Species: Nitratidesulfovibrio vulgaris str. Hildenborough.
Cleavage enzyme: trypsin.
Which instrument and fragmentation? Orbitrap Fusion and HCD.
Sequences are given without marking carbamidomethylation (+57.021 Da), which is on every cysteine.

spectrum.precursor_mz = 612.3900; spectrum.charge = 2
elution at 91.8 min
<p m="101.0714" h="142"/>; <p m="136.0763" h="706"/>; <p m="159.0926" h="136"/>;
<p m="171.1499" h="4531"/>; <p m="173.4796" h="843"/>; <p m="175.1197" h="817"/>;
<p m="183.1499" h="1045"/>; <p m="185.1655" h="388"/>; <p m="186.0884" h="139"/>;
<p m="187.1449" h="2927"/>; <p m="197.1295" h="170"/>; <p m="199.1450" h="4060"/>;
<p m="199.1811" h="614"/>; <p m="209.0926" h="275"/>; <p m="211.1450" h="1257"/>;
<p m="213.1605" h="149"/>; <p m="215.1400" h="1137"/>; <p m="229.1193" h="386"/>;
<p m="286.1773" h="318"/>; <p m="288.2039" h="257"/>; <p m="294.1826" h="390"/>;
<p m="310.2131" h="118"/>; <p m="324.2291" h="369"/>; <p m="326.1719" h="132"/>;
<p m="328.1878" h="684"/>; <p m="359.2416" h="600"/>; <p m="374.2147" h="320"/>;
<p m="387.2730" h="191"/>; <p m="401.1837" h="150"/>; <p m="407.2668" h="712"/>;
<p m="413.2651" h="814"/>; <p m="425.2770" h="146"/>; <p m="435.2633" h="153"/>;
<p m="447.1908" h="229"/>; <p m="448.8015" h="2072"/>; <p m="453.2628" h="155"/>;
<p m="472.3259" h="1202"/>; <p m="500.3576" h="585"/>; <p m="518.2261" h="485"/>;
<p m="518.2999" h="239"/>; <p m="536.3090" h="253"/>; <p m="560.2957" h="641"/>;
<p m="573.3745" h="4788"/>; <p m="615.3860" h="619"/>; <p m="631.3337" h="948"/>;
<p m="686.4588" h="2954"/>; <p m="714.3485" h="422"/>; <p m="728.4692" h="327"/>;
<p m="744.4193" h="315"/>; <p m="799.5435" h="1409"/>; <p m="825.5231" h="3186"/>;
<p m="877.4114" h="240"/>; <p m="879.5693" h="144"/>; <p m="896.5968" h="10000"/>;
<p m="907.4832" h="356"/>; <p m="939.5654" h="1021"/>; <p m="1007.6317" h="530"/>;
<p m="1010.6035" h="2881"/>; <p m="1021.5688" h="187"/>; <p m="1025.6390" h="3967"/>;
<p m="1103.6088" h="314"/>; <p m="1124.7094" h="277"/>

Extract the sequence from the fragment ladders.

The uncharged mass of the precursor at m/z 612.3900 (2+) is 1222.765 Da.

y fragments, read from the C-terminus, starting with one water and one proton (19.018):
y1 175.1197: +156.1019 = R
y2 288.2039: +113.0842 = L/I
y3 359.2416: +71.0377 = A
y4 472.3259: +113.0843 = L/I
y5 573.3745: +101.0486 = T
y6 686.4588: +113.0843 = L/I
y7 799.5435: +113.0847 = L/I
y8 896.5968: +97.0533 = P
y9 1025.6390: +129.0422 = E
y10 1124.7094: +99.0704 = V
Delta (MH+ - last y): 99.06 = V

b ions read from the N-terminal end; the starting point is a proton (1.007):
b2 199.1450: +198.1377 = maybe V + V
b3 328.1878: +129.0428 = E

The spectrum matches VVEPLITLALR, whose calculated mass is 1222.765 Da. Caveat: nothing in these steps tells L from I.

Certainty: firm
Peak assignments:
171.1499: a2
175.1197: y1
183.1499: int PL-CO
199.1450: b2
211.1450: int PL
229.1193: int VE
288.2039: y2
324.2291: int PLI
326.1719: int VEP
328.1878: b3
359.2416: y3
425.2770: int PLIT
448.8015: y8++
472.3259: y4
573.3745: y5
686.4588: y6
799.5435: y7
879.5693: y8-NH3
896.5968: y8
1007.6317: y9-H2O
1025.6390: y9
1124.7094: y10
Probable second peptide in the scan: TIANPIDLLVR, charge 2, m/z 612.87; its peaks: b2 215.1400, b3 286.1773, y3 387.2730, y4 500.3576, y5 615.3860, y6 728.4692, y7 825.5231, y8 939.5654, y9 1010.6035